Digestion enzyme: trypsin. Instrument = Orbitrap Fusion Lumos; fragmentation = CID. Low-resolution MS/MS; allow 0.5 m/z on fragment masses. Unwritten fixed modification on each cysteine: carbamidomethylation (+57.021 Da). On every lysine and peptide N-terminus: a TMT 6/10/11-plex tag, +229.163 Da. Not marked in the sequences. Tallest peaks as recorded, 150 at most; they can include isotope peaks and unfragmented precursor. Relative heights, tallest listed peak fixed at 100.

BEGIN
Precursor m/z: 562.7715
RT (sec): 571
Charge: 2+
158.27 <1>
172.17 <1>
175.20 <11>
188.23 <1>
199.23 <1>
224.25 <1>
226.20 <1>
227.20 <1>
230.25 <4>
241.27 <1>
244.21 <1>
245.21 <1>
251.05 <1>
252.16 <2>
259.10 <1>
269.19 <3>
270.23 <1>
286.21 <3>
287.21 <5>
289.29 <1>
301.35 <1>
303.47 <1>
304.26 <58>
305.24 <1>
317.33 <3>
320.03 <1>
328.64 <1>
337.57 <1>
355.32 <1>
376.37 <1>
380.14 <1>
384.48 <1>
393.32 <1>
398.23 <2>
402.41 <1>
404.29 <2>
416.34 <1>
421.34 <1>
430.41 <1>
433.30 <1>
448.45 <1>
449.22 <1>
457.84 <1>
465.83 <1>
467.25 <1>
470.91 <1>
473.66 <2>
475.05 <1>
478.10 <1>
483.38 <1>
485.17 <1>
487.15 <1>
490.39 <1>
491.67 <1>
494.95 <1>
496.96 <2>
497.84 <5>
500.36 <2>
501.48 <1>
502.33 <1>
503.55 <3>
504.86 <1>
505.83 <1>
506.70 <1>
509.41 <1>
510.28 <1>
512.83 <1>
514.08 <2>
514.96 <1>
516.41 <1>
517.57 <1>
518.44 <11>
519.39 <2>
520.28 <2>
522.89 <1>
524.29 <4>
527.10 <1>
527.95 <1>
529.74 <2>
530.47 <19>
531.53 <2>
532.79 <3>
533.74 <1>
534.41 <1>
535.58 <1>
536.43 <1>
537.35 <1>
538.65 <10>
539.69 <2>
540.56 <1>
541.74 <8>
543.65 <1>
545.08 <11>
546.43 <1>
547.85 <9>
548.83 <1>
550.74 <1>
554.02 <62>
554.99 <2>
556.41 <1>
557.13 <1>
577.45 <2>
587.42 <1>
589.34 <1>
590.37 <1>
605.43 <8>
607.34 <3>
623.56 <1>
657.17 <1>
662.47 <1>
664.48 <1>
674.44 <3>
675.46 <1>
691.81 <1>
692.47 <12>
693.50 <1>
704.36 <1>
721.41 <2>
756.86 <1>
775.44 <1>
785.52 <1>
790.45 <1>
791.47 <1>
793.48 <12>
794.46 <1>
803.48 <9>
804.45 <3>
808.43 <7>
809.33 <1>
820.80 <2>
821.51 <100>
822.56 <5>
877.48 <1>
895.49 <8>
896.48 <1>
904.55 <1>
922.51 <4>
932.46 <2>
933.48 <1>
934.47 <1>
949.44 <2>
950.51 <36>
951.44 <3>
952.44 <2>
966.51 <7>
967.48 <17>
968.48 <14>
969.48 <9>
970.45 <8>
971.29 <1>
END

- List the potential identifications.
  #1 SSNSSEER, probability 0.99

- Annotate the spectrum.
  * 175.20 = y1
* 286.21 = y2-H2O
* 287.21 = y2-NH3
* 304.26 = y2
* 317.33 = b1
* 404.29 = b2
* 518.44 = b3
* 519.39 = b3 isotope
* 520.28 = y4
* 554.02 = p-H2O++
* 605.43 = b4
* 607.34 = y5
* 674.44 = b5-H2O
* 692.47 = b5
* 693.50 = b5 isotope
* 721.41 = y6
* 793.48 = a6
* 803.48 = b6-H2O
* 808.43 = y7
* 809.33 = y7 isotope
* 821.51 = b6
* 822.56 = b6 isotope
* 922.51 = a7
* 932.46 = b7-H2O
* 950.51 = b7
* 951.44 = b7 isotope